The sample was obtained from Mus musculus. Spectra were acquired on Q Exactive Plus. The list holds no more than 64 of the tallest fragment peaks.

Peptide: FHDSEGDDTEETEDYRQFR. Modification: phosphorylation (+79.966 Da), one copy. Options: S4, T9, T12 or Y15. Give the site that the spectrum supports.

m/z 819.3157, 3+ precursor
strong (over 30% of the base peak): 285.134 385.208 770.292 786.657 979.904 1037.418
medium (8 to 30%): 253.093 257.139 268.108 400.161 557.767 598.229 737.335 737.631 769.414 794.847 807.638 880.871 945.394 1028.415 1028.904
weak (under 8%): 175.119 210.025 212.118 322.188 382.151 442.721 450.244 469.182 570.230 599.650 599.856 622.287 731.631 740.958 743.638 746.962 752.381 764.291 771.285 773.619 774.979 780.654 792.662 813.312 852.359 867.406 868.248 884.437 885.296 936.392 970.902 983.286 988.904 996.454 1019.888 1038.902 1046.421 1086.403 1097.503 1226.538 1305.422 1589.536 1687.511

Checked against y11++ at 737.335, y12++ at 794.847 and y14++ at 880.871: S4 fits, no fit for T9. Modification at S4 explains y11++ at 737.335, y12++ at 794.847 and y14++ at 880.871; modification at T12 does not. The assignment to S4 agrees with y5++ at 385.208, y11++ at 737.335 and y14++ at 880.871, while the assignment to Y15 does not. Modification site S4, peptide FHDS[Phospho]EGDDTEETEDYRQFR.

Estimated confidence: high, 99%
Ions assigned:
175.119	y1
322.188	y2
450.244	y3
769.414	y5
385.208	y5++
884.437	y6
442.721	y6++
557.767	y8++
622.287	y9++
737.335	y11++
794.847	y12++
852.359	y13++
880.871	y14++
945.394	y15++
1086.403	y17++
770.292	y18+++
285.134	b2
400.161	b3
868.248	b7
983.286	b8
1687.511	b14
752.381	y5-NH3
867.406	y6-NH3
996.454	y7-NH3
1097.503	y8-NH3
1226.538	y9-NH3
936.392	y15-H2O++
979.904	y16-H3PO4++
1019.888	y16-H2O++
1037.418	y17-H3PO4++
382.151	b3-H2O
469.182	b4-H3PO4
598.229	b5-H3PO4
885.296	b8-H3PO4
1589.536	b14-H3PO4
257.139	a2
786.657	p-H3PO4+++
813.312	p-H2O+++
253.093	int. HD